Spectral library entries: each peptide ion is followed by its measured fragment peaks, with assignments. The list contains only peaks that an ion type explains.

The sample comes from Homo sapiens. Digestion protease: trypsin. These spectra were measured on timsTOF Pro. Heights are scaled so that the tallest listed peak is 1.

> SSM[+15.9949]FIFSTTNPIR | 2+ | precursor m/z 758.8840
322.108  0.212 "b3"
348.192  0.468 "internal-IFS"
385.256  0.219 "y3"
408.196  0.118 "internal-M[+15.9949]FI"
451.171  0.108 "b4-H2O"
468.250  0.174 "y8++"
469.175  0.271 "b4"
582.263  0.173 "b5"
701.393  0.139 "y6"
788.429  0.637 "y7"
935.496  1.000 "y8"
1048.575  0.376 "y9"
1195.649  0.125 "y10"
Posterior probability: 0.99

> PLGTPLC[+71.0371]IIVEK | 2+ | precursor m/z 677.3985
258.145  0.034 "y2-H2O"
268.166  0.134 "b3"
276.157  0.062 "y2"
341.217  0.059 "a4"
351.205  0.162 "b4-H2O"
369.215  0.313 "b4"
375.226  0.124 "y3"
385.191  0.115 "internal-PLC[+71.0371]"
466.270  0.031 "b5"
488.310  0.146 "y4"
493.293  0.161 "y8++"
498.279  0.150 "internal-PLC[+71.0371]I"
534.812  0.035 "y9-H2O++"
543.816  0.045 "y9++"
544.319  0.045 "y9++ isotope"
563.325  0.107 "y10-H2O++"
579.349  0.069 "b6"
601.391  0.129 "y5"
611.361  0.249 "internal-PLC[+71.0371]II"
619.863  0.078 "y11-H2O++"
628.868  0.038 "y11++"
668.394  0.288 "parent-H2O++"
710.428  0.137 "internal-PLC[+71.0371]IIV"
735.390  0.046 "b7-H2O"
753.396  0.096 "b7"
775.440  0.205 "y6"
848.479  0.036 "b8-H2O"
866.482  0.113 "b8"
888.528  0.074 "y7"
979.569  0.102 "b9"
985.574  1.000 "y8"
1078.632  0.063 "b10"
1086.625  0.112 "y9"
1125.637  0.055 "y10-H2O"
1143.643  0.574 "y10"
1256.735  0.158 "y11"
Posterior probability: 0.99